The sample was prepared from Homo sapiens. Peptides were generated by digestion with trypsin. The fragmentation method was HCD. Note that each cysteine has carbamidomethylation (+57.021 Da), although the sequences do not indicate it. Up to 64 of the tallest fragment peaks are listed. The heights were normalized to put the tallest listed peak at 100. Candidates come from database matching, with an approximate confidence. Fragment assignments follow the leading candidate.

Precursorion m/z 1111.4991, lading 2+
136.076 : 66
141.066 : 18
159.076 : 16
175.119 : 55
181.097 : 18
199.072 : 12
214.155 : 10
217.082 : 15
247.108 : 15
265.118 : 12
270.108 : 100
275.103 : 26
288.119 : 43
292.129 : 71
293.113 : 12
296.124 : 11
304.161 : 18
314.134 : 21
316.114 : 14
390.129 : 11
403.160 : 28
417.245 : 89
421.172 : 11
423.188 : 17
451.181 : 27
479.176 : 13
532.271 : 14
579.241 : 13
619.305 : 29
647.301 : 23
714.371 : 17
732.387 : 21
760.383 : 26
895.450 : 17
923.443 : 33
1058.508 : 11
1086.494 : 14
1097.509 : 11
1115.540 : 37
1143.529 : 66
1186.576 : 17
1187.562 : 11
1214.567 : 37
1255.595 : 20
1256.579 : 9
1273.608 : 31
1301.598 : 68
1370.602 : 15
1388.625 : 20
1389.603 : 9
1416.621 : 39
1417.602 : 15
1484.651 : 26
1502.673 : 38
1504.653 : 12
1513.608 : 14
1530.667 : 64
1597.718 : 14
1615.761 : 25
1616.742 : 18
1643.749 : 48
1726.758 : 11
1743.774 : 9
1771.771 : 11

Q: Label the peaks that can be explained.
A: y1 +R 175.119, y9 1143.529, y10 +A 1214.567, y11 +S 1301.598, y12 +D 1416.621, y13 +N 1530.667, y14 +L 1643.749, b2 +AS 159.076, b3 +E 288.119, b4 +Y 451.181, b5 +Q 579.241, b2-H2O 141.066, b3-H2O 270.108, a4 423.188, EYQ-H2O internal 403.160, EYQ internal 421.172, imm. Y 136.076

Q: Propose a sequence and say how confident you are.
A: ASEYQLNDSAAYYLN(deam)DLDR
Posterior probability: 0.99

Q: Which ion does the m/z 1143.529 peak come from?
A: It is y9 at m/z 1143.529: the last 9 residues (AYYLNDLDR), charge 1+.

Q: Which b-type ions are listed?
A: b2, b3, b4 and b5.

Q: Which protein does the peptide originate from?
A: Guanine nucleotide-binding protein G(t) subunit alpha-3 (GNAT3, A8MTJ3), residues 143 to 161.